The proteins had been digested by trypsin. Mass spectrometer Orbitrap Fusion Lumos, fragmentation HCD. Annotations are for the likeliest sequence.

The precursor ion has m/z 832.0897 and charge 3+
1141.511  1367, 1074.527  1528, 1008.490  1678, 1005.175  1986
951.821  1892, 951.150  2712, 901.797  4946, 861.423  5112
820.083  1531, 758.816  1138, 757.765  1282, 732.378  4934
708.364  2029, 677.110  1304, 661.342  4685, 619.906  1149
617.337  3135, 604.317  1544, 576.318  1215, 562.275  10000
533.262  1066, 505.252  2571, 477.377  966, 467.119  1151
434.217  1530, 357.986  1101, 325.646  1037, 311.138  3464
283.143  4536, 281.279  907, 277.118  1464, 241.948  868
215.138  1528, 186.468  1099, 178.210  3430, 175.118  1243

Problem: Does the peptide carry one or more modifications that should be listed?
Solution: Yes (carbamidomethylation on C21).

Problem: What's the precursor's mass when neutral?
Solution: 2493.247 Da. Working: subtract the proton mass 1.00728 from the m/z, then multiply by 3.

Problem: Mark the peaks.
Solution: 175.12 [y1], 215.14 [b2], 277.12 [int. FE], 434.22 [y3], 505.25 [y4], 562.28 [y5], 661.34 [y6], 708.36 [b13^2], 732.38 [y7], 861.42 [y8], 1008.49 [y9], 1074.53 [b10]

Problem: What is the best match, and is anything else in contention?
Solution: LTDGTEKEVTIIDAFEAVGAC(cam)VR (0.99)

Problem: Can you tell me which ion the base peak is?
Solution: The ion y5 accounts for m/z 562.275: the last 5 residues (GACVR), charge 1+.